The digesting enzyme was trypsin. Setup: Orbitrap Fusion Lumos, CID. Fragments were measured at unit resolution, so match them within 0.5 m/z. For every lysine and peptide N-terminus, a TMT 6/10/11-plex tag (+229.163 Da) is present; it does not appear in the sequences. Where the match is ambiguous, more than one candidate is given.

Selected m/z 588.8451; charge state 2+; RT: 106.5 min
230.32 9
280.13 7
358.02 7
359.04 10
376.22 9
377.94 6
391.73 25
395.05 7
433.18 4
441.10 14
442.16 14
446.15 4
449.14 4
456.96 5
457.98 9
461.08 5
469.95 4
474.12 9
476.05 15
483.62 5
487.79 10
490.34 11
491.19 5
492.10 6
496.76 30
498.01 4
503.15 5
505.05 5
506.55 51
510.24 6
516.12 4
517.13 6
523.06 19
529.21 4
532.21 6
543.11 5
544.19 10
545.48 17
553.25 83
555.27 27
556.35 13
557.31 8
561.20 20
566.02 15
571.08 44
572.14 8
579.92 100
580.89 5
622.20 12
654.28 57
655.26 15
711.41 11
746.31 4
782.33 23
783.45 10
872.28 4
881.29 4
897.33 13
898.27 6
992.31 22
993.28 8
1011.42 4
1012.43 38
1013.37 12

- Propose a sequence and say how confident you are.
  VLLVGADNF 0.99

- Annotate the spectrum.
  280.13 -> y2+; 395.05 -> y3+; 523.06 -> y5+; 622.20 -> y6+; 442.16 -> b2+; 555.27 -> b3+; 654.28 -> b4+; 711.41 -> b5+; 782.33 -> b6+; 897.33 -> b7+; 1011.42 -> b8+; 377.94 -> y3-NH3+; 505.05 -> y5-H2O+; 579.92 -> precursor-H2O++; 556.35 -> b3+ M+1; 655.26 -> b4+ M+1; 783.45 -> b6+ M+1; 898.27 -> b7+ M+1

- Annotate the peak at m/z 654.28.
  The m/z 654.28 peak is b4+, meaning the first 4 residues (VLLV), charge 1+.